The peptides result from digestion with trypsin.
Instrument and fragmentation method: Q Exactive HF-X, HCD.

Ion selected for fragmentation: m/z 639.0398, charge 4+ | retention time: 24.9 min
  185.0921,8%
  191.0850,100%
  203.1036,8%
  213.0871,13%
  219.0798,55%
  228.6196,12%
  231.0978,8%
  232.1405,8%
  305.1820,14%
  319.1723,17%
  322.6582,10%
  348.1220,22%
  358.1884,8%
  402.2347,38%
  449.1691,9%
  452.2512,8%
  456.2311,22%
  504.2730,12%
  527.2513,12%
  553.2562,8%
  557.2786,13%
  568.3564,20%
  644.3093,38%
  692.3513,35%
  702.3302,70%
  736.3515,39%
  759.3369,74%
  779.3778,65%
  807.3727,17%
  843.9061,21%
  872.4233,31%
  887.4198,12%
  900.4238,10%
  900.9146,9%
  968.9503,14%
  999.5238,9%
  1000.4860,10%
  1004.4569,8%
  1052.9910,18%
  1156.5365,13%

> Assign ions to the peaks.
185.0921 is internal PS, 191.0850 is a2, 203.1036 is internal ET-CO, 213.0871 is internal ET-H2O, 219.0798 is b2, 228.6196 is y4++, 231.0978 is internal ET, 232.1405 is y2, 319.1723 is y3, 322.6582 is y6++, 348.1220 is b3, 449.1691 is b4, 456.2311 is y4, 557.2786 is y5, 644.3093 is y6, 702.3302 is y19+++, 759.3369 is y7, 872.4233 is y8, 900.4238 is y16++, 968.9503 is y17++, 1000.4860 is y9, 1004.4569 is y18++, 1052.9910 is y19++

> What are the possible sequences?
SMETPAHDRTEPSNQLDSTHSGR (99%)
Apparently also in the isolation window: ALRVQQSSESSGNSRPQAEAAPGTK, 4+, precursor 639.82. Ions: 305.1820 is y3, 402.2347 is y4, 568.3564 is b5, 999.5238 is b9